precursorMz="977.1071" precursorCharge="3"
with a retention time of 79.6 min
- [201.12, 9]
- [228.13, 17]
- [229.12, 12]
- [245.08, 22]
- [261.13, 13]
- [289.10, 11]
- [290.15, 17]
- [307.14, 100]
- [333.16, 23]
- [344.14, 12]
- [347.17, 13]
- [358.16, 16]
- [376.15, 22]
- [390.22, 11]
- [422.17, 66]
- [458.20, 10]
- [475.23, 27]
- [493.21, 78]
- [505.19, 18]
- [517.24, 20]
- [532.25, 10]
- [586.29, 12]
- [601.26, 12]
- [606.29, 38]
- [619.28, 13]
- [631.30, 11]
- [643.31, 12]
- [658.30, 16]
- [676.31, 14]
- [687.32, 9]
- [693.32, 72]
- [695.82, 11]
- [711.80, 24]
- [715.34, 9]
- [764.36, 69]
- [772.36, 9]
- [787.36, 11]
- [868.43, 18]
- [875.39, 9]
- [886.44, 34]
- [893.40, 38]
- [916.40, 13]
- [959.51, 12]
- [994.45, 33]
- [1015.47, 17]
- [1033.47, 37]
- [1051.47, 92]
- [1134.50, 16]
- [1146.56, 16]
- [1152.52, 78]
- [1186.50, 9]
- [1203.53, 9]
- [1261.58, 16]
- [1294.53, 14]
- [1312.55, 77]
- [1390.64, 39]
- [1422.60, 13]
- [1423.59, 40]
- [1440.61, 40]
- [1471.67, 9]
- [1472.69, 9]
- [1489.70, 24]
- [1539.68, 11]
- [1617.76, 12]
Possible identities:
1. AAFGQGSGPIM[+15.9949]LDEVQC[+57.0215]TGTEASLADC[+57.0215]K [confident, 99%]
Formula: C120H193N33O46S3
Theoretical neutral mass: 2928.2940 Da
Bond coverage: 22 of 27
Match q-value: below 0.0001
From protein: Galectin-3-binding protein (LGALS3BP, Q08380)
Protein positions: 77-104
Species: Homo sapiens
Precursor neutral mass: 2928.299 Da
Order taken from the database: A1-F3, S7-G8, P9-I10, C27-K28
Ions assigned: [(201.12, "SL internal"), (228.13, "VQ internal"), (229.12, "LD internal"), (245.08, "DE internal"), (261.13, "IM[+15.9949] internal"), (289.10, "QC[+57.0215] internal"), (290.15, "b3"), (307.14, "y2"), (333.16, "FGQ internal"), (344.14, "DEV internal"), (347.17, "b4"), (358.16, "LDE internal"), (376.15, "M[+15.9949]LD internal"), (422.17, "y3"), (458.20, "b5-NH3"), (475.23, "b5"), (493.21, "y4"), (505.19, "M[+15.9949]LDE internal"), (532.25, "b6"), (586.29, "PIM[+15.9949]LD internal"), (606.29, "y5"), (658.30, "b8-H2O"), (676.31, "b8"), (693.32, "y6"), (711.80, "y13-H2O 2+"), (715.34, "PIM[+15.9949]LDE internal"), (764.36, "y7"), (868.43, "b10-H2O"), (875.39, "y8-H2O"), (886.44, "b10"), (893.40, "y8"), (994.45, "y9"), (1015.47, "b11-H2O"), (1033.47, "b11"), (1051.47, "y10"), (1146.56, "b12"), (1152.52, "y11"), (1261.58, "b13"), (1294.53, "y12-H2O"), (1312.55, "y12"), (1390.64, "b14"), (1422.60, "y13-H2O"), (1423.59, "y13-NH3"), (1440.61, "y13"), (1489.70, "b15"), (1539.68, "y14"), (1617.76, "b16")]

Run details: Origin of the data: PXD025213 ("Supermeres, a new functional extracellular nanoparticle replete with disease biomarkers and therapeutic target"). In terms of species, the sample is from Homo sapiens. Enzyme used for proteolysis: trypsin. Which instrument and fragmentation? Q Exactive Plus and HCD.